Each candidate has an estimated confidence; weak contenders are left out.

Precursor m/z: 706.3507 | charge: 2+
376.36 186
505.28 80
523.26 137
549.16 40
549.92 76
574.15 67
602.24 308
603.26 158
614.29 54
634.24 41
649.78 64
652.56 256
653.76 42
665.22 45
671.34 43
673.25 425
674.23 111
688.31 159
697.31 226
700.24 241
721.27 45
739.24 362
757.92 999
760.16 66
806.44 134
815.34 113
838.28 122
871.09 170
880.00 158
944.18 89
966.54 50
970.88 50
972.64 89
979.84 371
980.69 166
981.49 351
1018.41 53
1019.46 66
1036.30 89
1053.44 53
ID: (ac)-AASSSQVSEM(ox)K(tmt), probability 0.99
Mods: acetylation on the N-terminus, oxidation on M10 and a TMT 6/10/11-plex tag on K11; Error: +0.4 ppm; Explained intensity: 36%; Taxon: Mus musculus; Order not fixed by the main ion series: none
Fragment ions: y1+ +K(tmt) at 376.36, y2+ +M(ox) at 523.26, y4+ +SE at 739.24, y5+ +V at 838.28, y6+ +Q at 966.54, y7+ +S at 1053.44, y9++ +SS at 614.29, y10++ +A at 649.78, b6+ at 574.15, b7+ +V at 673.25, b8+ +S at 760.16, b10+ +EM(ox) at 1036.30, y2-H2O+ at 505.28, y3-H2O+ at 634.24, y4-H2O+ at 721.27, b10-H2O+ at 1018.41, b10-NH3+ at 1019.46, parent-H2O++ at 697.31, b7+ M+1 at 674.23

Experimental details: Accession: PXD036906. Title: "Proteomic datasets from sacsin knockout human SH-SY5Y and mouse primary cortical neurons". Taxon: Mus musculus. The study asks how loss of sacsin, the protein mutated in the inherited cerebellar ataxia ARSACS, causes cellular deficits. Sacsin knockout and wild type human SH-SY5Y cells and mouse primary cortical neurons were profiled by proteome, phosphoproteome, kinome and surfaceome analyses. The single run here is a TMT-multiplexed primary neuron proteome search result that combines both genotypes. Protein digestion was performed with trypsin. How were the ions fragmented? By CID. Fragments were measured at unit resolution, so match them within 0.5 m/z.